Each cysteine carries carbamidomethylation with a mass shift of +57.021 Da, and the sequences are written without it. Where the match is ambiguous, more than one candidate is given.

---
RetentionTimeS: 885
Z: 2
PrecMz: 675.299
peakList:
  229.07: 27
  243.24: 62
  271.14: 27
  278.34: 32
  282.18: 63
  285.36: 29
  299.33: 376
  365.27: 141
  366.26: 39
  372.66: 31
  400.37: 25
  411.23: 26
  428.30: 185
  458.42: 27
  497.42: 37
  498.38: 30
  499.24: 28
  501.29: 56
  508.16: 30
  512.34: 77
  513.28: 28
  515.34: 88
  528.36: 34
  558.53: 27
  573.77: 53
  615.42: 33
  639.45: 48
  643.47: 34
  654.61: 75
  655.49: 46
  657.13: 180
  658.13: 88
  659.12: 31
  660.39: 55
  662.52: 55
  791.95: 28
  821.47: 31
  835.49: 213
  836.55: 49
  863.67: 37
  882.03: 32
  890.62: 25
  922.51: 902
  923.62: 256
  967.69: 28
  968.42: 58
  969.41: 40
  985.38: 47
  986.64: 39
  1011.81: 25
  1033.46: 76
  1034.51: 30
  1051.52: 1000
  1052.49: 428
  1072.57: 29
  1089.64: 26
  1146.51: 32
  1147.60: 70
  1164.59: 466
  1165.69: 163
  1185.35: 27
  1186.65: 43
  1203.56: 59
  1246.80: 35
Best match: NALESYCFSMK
Confidence: firm
PTMs: only the fixed ones
Elemental formula: C58H88N14O19S2
Explained intensity: 77%
Bonds covered: 8 of 10
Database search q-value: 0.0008
From protein: Heat shock 70 kDa protein cognate 4 (BmHSC70-4, Q8N0P2)
Residues: 540-550
Organism: Bombyx mori
Peak labels:
278.34 y_2
282.18 b_3-NH3
299.33 b_3
365.27 y_3
366.26 y_3 iso1
400.37 a_4
411.23 b_4-NH3
428.30 b_4
497.42 b_5-H2O
512.34 y_4
513.28 y_4 iso1
515.34 b_5
660.39 b_6-H2O
821.47 b_7-NH3
835.49 y_6
836.55 y_6 iso1
922.51 y_7
923.62 y_7 iso1
968.42 b_8-NH3
969.41 b_8-NH3 iso1
1033.46 y_8-H2O
1051.52 y_8
1052.49 y_8 iso1
1072.57 b_9
1146.51 y_9-H2O
1147.60 y_9-NH3
1164.59 y_9
1165.69 y_9 iso1
1203.56 b_10

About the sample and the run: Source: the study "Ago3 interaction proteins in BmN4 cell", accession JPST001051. The sample was taken from Bombyx mori. BmN4 lysate in Co-IP buffer with or without EDTA; anti-Ago3 antibody crosslinked to Protein G Dynabeads; SDS elution; nanoLC-MS/MS on LTQ Orbitrap Velos, positive mode, CID; Sequest HT search against UniProt Bombyx mori. Sample details: strain: BmN4; material: cell lysate; extract: anti-Ago3 immunoprecipitate. Proteolysis was carried out with trypsin. The instrument was LTQ Orbitrap Velos, and the fragmentation method was CID. Fragments were measured at unit resolution, so match them within 0.5 m/z.